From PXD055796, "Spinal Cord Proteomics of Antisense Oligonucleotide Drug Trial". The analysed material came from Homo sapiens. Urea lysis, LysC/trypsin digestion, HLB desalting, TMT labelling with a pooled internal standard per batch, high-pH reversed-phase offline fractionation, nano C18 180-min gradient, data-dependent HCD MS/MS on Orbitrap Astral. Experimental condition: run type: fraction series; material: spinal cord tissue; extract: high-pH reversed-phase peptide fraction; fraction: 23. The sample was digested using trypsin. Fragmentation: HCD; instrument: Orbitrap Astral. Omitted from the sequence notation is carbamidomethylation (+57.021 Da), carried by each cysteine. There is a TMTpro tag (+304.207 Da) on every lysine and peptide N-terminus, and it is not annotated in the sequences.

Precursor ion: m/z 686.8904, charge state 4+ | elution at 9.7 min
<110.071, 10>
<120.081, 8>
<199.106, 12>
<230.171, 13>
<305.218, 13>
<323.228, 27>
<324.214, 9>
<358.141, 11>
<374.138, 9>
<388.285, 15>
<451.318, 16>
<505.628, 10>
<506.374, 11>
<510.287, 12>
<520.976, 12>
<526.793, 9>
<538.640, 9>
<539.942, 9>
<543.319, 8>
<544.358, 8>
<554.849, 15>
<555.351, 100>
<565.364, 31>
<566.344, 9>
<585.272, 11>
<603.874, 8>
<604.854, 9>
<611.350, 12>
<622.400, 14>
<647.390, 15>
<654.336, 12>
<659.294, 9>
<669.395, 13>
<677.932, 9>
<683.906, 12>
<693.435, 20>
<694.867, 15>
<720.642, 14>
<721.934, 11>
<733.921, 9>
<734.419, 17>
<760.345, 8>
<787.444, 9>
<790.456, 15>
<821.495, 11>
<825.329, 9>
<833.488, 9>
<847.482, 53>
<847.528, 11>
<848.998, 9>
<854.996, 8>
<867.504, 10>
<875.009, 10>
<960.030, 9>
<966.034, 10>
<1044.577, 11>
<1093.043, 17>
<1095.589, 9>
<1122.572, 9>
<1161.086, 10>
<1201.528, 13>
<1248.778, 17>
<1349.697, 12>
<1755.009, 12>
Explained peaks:
m/z 358.141: int. PME
m/z 374.138: int. PEM[Oxidation]
m/z 451.318: y1
m/z 555.351: b4++
m/z 565.364: y2
m/z 585.272: int. PMEIN
m/z 603.874: b5++
m/z 669.395: b6++
m/z 733.921: b7++
m/z 790.456: b8++
m/z 847.482: b9++
Sequence: MQLKPMEINPEM[Oxidation]LNK (prob. 99%)
Modified residues: oxidation on M12
Elemental formula: C102[13C]21H209N23[15N]6O33S3
Calculated monoisotopic mass: 2743.5256 Da
Mass error: +2.5 ppm
Intensity explained: 31%
Cleavages seen: 8 of 14
Source protein: Ubiquitin carboxyl-terminal hydrolase isozyme L1 (UCHL1, P09936)
Protein positions: 1-15
Taxon: Homo sapiens
Order not fixed by the main ion series: M1-K4, P10-L13